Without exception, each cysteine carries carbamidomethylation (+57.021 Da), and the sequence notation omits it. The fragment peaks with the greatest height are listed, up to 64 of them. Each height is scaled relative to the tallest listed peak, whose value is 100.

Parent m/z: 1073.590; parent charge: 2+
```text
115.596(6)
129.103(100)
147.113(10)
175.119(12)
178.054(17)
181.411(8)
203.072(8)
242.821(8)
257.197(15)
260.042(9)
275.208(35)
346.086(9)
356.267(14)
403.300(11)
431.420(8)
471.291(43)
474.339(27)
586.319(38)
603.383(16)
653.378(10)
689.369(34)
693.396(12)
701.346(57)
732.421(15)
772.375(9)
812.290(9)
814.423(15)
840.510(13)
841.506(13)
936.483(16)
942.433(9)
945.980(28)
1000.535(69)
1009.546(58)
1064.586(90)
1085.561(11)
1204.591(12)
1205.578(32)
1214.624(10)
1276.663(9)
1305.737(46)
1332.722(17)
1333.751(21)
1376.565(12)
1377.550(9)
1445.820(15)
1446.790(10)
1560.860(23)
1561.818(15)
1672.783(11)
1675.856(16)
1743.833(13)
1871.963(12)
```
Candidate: KKVDDDLGTIESLEEAKKK
Estimated probability: 0.99
Alternative assignments: nothing close
PTMs: none; Formula: C92H160N24O34; Calculated monoisotopic mass: 2145.1529 Da; Matched intensity: 64%; Backbone bonds with an ion: 14 of 18; Organism: Homo sapiens; Precursor neutral mass: 2145.165 Da
Peaks accounted for:
129.103 y1-18
147.113 y1
257.197 b2
275.208 y2
346.086 internal-DDD
356.267 b3
403.300 y3
471.291 b4
474.339 y4
586.319 b5
603.383 y5
701.346 b6
732.421 y6
814.423 b7
936.483 b17^2+
1000.535 b18^2+
1009.546 y18^2+
1064.586 precursor-18^2+
1214.624 b11
1332.722 y12
1445.820 y13
1560.860 y14
1675.856 y15
1871.963 b17

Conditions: Organism of origin: Homo sapiens. The sample: strain: HUVEC; material: endothelial cell lysate immunoprecipitate; treatment: VEGF; time: 60 min; method: nanoLC-MS/MS Q Exactive, label-free DDA. Digestion enzyme: trypsin. MS2 fragmentation method: HCD.